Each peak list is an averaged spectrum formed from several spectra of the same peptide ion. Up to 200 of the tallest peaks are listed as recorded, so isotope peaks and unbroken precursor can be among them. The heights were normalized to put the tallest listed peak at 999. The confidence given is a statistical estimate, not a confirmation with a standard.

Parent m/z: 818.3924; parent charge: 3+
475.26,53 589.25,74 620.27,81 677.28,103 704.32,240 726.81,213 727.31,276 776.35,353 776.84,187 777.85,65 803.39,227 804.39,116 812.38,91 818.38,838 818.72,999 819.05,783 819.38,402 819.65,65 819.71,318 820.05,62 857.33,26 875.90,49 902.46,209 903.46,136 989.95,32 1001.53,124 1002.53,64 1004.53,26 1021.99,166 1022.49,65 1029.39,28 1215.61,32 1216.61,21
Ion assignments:
m/z 475.26: y5
m/z 704.32: y7 +ND
m/z 803.39: y8 +V
m/z 902.46: y9 +V
m/z 1001.53: y10 +V
m/z 1215.61: y12 +DV
m/z 677.28: b11²⁺
m/z 726.81: b12²⁺ +V
m/z 776.35: b13²⁺ +V
m/z 989.95: b17²⁺
m/z 812.38: p-H2O³⁺
m/z 818.38: p³⁺
m/z 727.31: b12²⁺+i
m/z 776.84: b13²⁺+i
m/z 804.39: y8+i
m/z 818.72: p³⁺+i
m/z 819.05: p³⁺+2i
m/z 819.38: p³⁺+3i
m/z 903.46: y9+i
m/z 1002.53: y10+i
m/z 1216.61: y12+i
Leading candidate: C[Carbamidomethyl]WHGREDSPIDVVVVNDSGGVR (prob. 90%)
Modifications: carbamidomethylation on C1
Calculated monoisotopic mass: 2452.1554 Da

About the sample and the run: The biological material was derived from Zea mays. Fragmented using CID.